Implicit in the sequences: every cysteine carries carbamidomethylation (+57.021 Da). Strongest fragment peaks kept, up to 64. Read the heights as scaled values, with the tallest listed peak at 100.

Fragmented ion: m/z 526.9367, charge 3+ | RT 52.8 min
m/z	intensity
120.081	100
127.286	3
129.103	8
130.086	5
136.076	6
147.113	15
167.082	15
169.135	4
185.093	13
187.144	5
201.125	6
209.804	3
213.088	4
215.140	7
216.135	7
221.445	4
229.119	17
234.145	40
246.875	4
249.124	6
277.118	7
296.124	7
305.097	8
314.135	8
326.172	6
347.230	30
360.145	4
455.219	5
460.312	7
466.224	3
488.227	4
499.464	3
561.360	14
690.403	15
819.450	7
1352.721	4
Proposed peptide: LDAPSEFEETIISK
Probability: 99%
Theoretical neutral mass: 1577.7825 Da | Mass error: +3.7 ppm | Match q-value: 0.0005 | Species: Sordaria macrospora | Residues whose order the peaks leave open: L1-D2, A3-F7
Matched peaks: 120.08 [imm F], 129.10 [y1-H2O], 130.09 [y1-NH3], 147.11 [y1], 167.08 [internal PS-H2O], 185.09 [internal PS], 187.14 [internal TI-CO], 201.13 [a2], 215.14 [internal TI], 216.14 [y2-H2O], 229.12 [b2], 234.15 [y2], 249.12 [internal EF-CO], 277.12 [internal EF], 296.12 [internal PSE-H2O], 314.14 [internal PSE], 347.23 [y3], 460.31 [y4], 466.22 [b5-H2O], 561.36 [y5], 690.40 [y6], 819.45 [y7]

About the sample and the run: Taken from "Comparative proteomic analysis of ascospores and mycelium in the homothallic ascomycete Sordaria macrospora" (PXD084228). The sample was taken from Sordaria macrospora. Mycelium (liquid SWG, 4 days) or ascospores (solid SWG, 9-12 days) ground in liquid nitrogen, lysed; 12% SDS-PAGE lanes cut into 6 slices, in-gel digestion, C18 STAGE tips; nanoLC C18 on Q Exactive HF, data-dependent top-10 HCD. Sample details: genotype: wild type; medium: SWG medium. Protease for the digest: trypsin. Spectra were recorded on Q Exactive HF using HCD fragmentation.